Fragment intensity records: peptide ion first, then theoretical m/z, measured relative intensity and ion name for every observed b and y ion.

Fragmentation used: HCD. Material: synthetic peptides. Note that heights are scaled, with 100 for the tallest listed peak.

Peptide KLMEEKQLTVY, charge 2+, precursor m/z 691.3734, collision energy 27
    182.081 ... 19% <y1>
    242.186 ... 19% <b2>
    281.150 ... 41% <y2>
    373.227 ... 23% <b3>
    382.197 ... 7% <y3>
    444.236 ... 8% <b7 2+>
    495.281 ... 3% <y4>
    500.778 ... 14% <b8 2+>
    502.269 ... 15% <b4>
    551.302 ... 44% <b9 2+>
    600.836 ... 100% <b10 2+>
    623.340 ... 2% <y5>
    631.312 ... 26% <b5>
    751.435 ... 7% <y6>
    759.407 ... 25% <b6>
    880.477 ... 10% <y7>
    887.466 ... 20% <b7>
    1000.550 ... 39% <b8>
    1009.520 ... 12% <y8>
    1101.597 ... 36% <b9>
    1140.561 ... 34% <y9>
    1200.666 ... 8% <b10>
    1253.645 ... 17% <y10>

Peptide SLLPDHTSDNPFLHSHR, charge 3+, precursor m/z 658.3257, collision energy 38
    175.119 ... 49% <y1>
    201.123 ... 88% <b2>
    268.638 ... 18% <y4 2+>
    312.178 ... 16% <y2>
    314.207 ... 4% <b3>
    325.180 ... 5% <y5 2+>
    398.714 ... 2% <y6 2+>
    399.210 ... 58% <y3>
    447.241 ... 16% <y7 2+>
    504.262 ... 6% <y8 2+>
    536.269 ... 100% <y4>
    605.292 ... 2% <y10 2+>
    649.353 ... 71% <y5>
    655.815 ... 6% <y11 2+>
    663.346 ... 1% <b6>
    724.345 ... 12% <y12 2+>
    764.394 ... 2% <b7>
    781.858 ... 2% <y13 2+>
    796.421 ... 23% <y6>
    830.385 ... 10% <y14 2+>
    893.474 ... 46% <y7>
    966.453 ... 5% <b9>
    1007.517 ... 25% <y8>
    1080.496 ... 21% <b10>
    1122.544 ... 8% <y9>
    1209.576 ... 19% <y10>
    1310.624 ... 19% <y11>

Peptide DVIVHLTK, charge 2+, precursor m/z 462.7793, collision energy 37
    147.113 ... 65% <y1>
    215.103 ... 74% <b2>
    248.160 ... 32% <y2>
    249.655 ... 17% <y4 2+>
    299.190 ... 9% <y5 2+>
    328.187 ... 13% <b3>
    355.732 ... 12% <y6 2+>
    361.245 ... 70% <y3>
    498.303 ... 100% <y4>
    597.372 ... 76% <y5>
    677.398 ... 2% <b6>
    710.456 ... 76% <y6>
    809.524 ... 3% <y7>